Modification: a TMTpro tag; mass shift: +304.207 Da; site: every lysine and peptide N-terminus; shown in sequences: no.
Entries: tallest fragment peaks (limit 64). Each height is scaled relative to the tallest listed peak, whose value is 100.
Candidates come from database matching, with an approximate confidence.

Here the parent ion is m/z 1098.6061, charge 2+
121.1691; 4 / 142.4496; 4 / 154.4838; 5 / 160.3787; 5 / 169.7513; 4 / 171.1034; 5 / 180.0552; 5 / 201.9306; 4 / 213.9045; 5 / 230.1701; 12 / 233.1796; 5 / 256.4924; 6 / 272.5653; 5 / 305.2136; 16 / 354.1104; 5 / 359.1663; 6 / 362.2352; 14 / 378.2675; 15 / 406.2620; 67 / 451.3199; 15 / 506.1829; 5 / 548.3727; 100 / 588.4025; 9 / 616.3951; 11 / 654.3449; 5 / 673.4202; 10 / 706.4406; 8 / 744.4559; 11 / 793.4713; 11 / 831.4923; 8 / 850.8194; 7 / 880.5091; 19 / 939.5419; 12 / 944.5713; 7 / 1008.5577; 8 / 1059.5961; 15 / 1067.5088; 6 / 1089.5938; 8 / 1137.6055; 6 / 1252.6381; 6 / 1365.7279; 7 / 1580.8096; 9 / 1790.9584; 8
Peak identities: y1 451.3199 | y2 548.3727 | y4 706.4406 | y5 793.4713 | y6 880.5091 | y7 1008.5577 | y8 1137.6055 | y9 1252.6381 | y10 1365.7279 | y13 1580.8096 | y15 1790.9584 | b1 406.2620 | b3 616.3951 | b4 673.4202 | b5 744.4559 | b6 831.4923 | b7 944.5713 | b8 1059.5961 | a1 378.2675 | a3 588.4025 | parent-H2O++ 1089.5938 | intact tag 305.2136
Sequence: TPLGASLDEQSSGTPK (very strong, 99%)
Molecular formula: C82[13C]14H160N20[15N]4O33
Bond coverage: 13 of 15
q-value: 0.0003
Protein match: Protein ITPRID2 (Itprid2, Q922B9)
Taxon: Mus musculus
Measured neutral mass: 2195.198 Da

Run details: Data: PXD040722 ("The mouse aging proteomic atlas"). Derived from Mus musculus. Recorded for this sample: strain: C57BL/6J; genotype: wild type; mixed in run: ages 6, 15, 24 and 30 months. Digestion was done with trypsin. Measured on Orbitrap Fusion Lumos.